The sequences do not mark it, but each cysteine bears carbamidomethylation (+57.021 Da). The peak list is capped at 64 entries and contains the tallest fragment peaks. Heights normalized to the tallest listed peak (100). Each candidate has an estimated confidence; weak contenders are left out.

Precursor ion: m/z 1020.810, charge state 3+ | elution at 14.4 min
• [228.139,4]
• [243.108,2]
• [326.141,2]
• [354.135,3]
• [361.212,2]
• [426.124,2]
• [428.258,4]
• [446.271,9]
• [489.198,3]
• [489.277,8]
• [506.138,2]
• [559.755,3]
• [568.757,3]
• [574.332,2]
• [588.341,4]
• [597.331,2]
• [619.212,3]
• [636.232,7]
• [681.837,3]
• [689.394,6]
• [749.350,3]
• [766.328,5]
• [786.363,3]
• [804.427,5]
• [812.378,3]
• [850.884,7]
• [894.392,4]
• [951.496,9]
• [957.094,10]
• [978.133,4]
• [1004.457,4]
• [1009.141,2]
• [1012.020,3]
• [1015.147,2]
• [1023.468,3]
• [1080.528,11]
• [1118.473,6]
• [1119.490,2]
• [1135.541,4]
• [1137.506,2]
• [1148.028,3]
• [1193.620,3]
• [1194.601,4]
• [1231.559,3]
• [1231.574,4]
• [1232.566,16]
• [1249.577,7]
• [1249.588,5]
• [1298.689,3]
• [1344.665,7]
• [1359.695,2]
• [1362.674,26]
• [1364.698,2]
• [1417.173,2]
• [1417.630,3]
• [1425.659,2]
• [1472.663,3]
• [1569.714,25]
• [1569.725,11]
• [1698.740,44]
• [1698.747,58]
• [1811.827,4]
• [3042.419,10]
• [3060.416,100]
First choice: no peptide assigned

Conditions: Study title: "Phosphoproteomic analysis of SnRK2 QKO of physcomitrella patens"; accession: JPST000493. Conditions of this sample: organism: Physcomitrella patens. For digestion, trypsin was used. Run on TripleTOF 5600.